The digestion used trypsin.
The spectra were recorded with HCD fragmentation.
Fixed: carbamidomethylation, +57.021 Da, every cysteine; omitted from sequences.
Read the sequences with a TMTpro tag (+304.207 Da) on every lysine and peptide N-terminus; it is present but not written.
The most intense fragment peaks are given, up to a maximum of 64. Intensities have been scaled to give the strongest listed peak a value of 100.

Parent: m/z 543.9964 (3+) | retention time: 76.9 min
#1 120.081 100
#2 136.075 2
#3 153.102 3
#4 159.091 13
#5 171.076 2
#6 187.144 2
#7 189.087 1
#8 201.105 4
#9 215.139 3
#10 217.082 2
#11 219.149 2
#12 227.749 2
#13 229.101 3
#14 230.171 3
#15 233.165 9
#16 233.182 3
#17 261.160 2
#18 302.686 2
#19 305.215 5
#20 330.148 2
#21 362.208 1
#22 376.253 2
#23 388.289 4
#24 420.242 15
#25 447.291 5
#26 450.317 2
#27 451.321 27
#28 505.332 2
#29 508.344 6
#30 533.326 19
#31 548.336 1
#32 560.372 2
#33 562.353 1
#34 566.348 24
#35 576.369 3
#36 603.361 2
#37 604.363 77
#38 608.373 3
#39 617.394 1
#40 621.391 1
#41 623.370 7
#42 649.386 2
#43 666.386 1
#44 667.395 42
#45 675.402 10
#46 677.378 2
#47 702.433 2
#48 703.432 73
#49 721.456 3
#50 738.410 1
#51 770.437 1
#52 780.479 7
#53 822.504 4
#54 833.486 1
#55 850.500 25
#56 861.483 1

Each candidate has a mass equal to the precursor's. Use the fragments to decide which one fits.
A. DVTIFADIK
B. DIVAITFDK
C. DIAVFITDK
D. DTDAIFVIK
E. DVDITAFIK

C, DIAVFITDK.

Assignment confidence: 99%
Interpreted peaks: 120.081 imm F, 604.363 b3, 703.432 b4, 667.395 y3, 451.321 y1, 850.500 b5, 566.348 y2, 533.326 b2, 420.242 b1, 233.165 int(FI-CO), 780.479 y4, 305.215 tag ion, 822.504 a5, 576.369 a3, 215.139 int(IT), 187.144 int(IT-CO), 505.332 a2, 261.160 int(FI), 649.386 y3-H2O, 217.082 int(TD), 189.087 int(TD-CO), 362.208 int(FIT), 548.336 y2-H2O